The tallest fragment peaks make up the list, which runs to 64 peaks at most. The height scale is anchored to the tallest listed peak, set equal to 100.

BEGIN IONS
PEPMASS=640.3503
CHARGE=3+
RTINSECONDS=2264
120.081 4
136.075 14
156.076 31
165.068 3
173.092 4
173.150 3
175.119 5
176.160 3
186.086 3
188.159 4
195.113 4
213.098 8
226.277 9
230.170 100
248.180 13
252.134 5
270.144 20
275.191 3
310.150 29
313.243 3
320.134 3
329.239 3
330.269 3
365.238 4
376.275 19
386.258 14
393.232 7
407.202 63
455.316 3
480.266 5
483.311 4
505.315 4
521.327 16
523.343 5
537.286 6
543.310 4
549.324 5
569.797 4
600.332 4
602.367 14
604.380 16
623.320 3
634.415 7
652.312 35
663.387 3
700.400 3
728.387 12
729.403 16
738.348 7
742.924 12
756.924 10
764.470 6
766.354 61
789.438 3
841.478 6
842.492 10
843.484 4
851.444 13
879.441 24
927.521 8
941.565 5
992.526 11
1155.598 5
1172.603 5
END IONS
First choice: (+229.16)-YSGDNIIYK(+229.16)PPGH
How sure: 99%
Alternatives: none
Chemical formula: C83[13C]8H137N19[15N]2O24; Monoisotopic mass: 1918.0354 Da; Precursor mass error: -3.3 ppm; Cleavages seen: 11 of 12; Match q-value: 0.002; Termini: one end was not made by the enzyme
Assigned peaks: imm(Y) at 136.075, y1+ at 156.076, internal PP at 195.113, y2+ at 213.098, tag ion at 230.170, internal PPG at 252.134, y3+ at 310.150, a1+ at 365.238, b1+ at 393.232, y4+ at 407.202, internal K(+229.16)P at 455.316, b2+ at 480.266, internal YK(+229.16) at 521.327, b3+ at 537.286, internal IYK(+229.16) at 634.415, b4+ at 652.312, b9++ at 756.924, b5+ at 766.354, a6+ at 851.444, b6+ at 879.441, y6+ at 927.521, b7+ at 992.526

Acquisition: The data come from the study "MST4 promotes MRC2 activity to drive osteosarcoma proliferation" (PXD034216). Sample: Homo sapiens. Sample details: strain: SaOS-2; material: osteosarcoma cells; tmt mix: MST4 overexpression and empty vector control, three replicates each. Proteolysis was carried out with trypsin. For these measurements the instrument was Orbitrap Fusion and fragmentation was done by HCD.